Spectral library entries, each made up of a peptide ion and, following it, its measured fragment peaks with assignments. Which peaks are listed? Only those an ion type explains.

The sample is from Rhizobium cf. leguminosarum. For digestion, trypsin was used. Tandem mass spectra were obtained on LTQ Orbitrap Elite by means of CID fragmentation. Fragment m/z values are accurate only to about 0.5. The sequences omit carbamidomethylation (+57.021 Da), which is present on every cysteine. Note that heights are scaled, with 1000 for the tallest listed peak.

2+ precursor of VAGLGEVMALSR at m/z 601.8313
227.91 172 b3
261.93 173 y2
313.03 219 a4
341.07 174 b4
375.04 196 y3
446.17 328 y4
447.10 86 y4 13C
509.14 108 b6-H2O
516.81 249 y10^2
527.05 93 b6
552.16 160 y11^2
577.17 338 y5
592.70 308 parent-H2O^2
626.26 171 b7
676.35 398 y6
677.36 149 y6 13C
739.22 98 b8-H2O
757.32 122 b8
805.43 198 y7
828.23 120 b9
862.37 1000 y8
863.43 339 y8 13C
941.47 144 b10
1032.52 180 y10
Match confidence: near certain

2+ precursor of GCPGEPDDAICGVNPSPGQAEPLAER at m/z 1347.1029
501.06 49 b5
585.19 168 y5
586.05 53 y5 13C
714.24 76 y6
785.32 116 y7
994.28 63 b10-H2O
1012.26 74 b10
1067.51 573 y10
1068.45 219 y10 13C
1096.95 216 y21^2
1154.47 103 y11 or b11-H2O
1238.90 791 y24^2
1251.54 1000 y12
1252.57 548 y12 13C
1328.41 167 b13
1365.68 557 y13
1366.62 299 y13 13C
1425.54 107 b14-NH3
1426.44 69 b14-NH3 13C
1442.55 203 b14
1443.40 165 b14 13C
1521.70 158 y15
1608.62 72 b16-H2O
1626.60 129 b16
1627.49 128 b16 13C
1664.70 58 y16-NH3
1681.80 276 y16
1682.81 209 y16 13C
1794.84 108 y17
1865.91 180 y18
1866.80 162 y18 13C
1963.85 60 y19-NH3
1979.82 56 b20
1980.78 82 y19
1981.77 81 y19 13C
Match confidence: near certain

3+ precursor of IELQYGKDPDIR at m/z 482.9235
214.93 147 a2
242.98 212 b2
288.01 502 y2
328.07 21 a3
400.57 36 y7^2
474.10 185 b8^2
500.19 95 y4
501.21 22 y4 13C
546.18 38 y9^2
580.19 409 b10^2
602.76 1000 y10^2
615.21 22 y5
667.35 294 y11^2
832.36 25 b7
947.40 48 b8
948.43 20 b8 13C
Match confidence: near certain

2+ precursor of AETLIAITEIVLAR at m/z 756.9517
245.86 139 y2
359.03 637 y3
458.10 323 y4
510.02 290 b5-H2O
528.05 344 b5
571.21 338 y5
581.04 177 b6-H2O
599.18 472 b6
700.20 443 y6
712.27 479 b7
713.43 289 b7 13C
721.27 183 y13^2
795.20 205 b8-H2O
801.36 773 y7
813.17 281 b8
914.48 694 y8
924.40 133 b9-H2O
942.38 177 b9
985.45 1000 y9
1055.55 208 b10
1098.54 264 y10
1136.38 188 b11-H2O
1154.61 717 b11
1267.62 451 b12
1338.55 349 b13
Match confidence: near certain

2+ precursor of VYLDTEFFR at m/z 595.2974
234.99 271 a2
262.99 312 b2
322.01 53 y2
376.04 81 b3
464.17 48 y7^2
469.18 66 y3
470.18 20 y3 13C
491.19 48 b4
545.67 49 y8^2
574.26 26 b5-H2O
586.20 165 parent-H2O^2
598.21 28 y4
699.28 158 y5
700.33 24 y5 13C
721.30 39 b6
796.28 27 y6-H2O
814.34 464 y6
815.30 101 y6 13C
868.35 28 b7
909.44 56 y7-H2O
927.39 1000 y7
928.39 353 y7 13C
1015.44 24 b8
1016.46 19 b8 13C
1090.41 42 y8
Match confidence: near certain